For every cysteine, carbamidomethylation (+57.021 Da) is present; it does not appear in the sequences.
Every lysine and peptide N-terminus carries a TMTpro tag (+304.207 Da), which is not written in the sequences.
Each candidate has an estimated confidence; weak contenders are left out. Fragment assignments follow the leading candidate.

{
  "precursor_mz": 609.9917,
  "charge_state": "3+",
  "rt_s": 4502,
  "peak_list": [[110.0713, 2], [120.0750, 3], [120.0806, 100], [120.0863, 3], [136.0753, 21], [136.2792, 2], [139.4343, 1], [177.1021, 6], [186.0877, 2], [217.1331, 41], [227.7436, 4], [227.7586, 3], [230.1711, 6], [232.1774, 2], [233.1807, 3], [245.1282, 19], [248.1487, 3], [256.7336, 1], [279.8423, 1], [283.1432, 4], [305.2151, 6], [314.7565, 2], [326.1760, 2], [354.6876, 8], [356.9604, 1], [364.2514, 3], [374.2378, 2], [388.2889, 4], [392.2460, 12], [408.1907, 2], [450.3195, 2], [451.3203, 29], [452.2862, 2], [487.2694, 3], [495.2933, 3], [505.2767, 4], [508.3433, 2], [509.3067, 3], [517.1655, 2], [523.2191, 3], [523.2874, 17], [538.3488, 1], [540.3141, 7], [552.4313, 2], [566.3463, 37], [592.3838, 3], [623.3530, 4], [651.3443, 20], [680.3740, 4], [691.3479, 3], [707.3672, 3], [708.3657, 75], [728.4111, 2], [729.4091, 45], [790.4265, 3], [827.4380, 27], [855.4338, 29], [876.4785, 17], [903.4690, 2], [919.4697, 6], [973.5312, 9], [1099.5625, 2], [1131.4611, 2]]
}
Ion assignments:
- y1 +K, 451.32
- y2 +D, 566.35
- y3 +Y, 729.41
- y4 +F, 876.48
- y5 +P, 973.53
- y5(2+), 487.27
- b1 +S, 392.25
- b2 +M, 523.29
- b3 +Q, 651.34
- b4 +G, 708.37
- b5 +F, 855.43
- b7 +PF, 1099.56
- b2-H2O, 505.28
- a1, 364.25
- a2, 495.29
- a3, 623.35
- a4, 680.37
- a5, 827.44
- internal QG, 186.09
- internal FP-CO, 217.13
- internal FP, 245.13
- internal PFY, 408.19
- internal PFYD, 523.22
- immonium F, 120.08
- immonium Y, 136.08
- intact tag, 305.22
Best hit: SMQGFPFYDK 0.99
Mods: only the fixed ones | Calculated mass: 1826.9522 Da | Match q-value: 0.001 | Source protein: U1 small nuclear ribonucleoprotein A (SNRPA, P09012) | Observed mass: 1826.953 Da | Residues the ladder does not order: none

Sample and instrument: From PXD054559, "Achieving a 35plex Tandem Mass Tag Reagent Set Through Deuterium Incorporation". The analysed material came from Homo sapiens. Experimental condition: material: cells. Proteolysis: trypsin. Fragmentation method: HCD.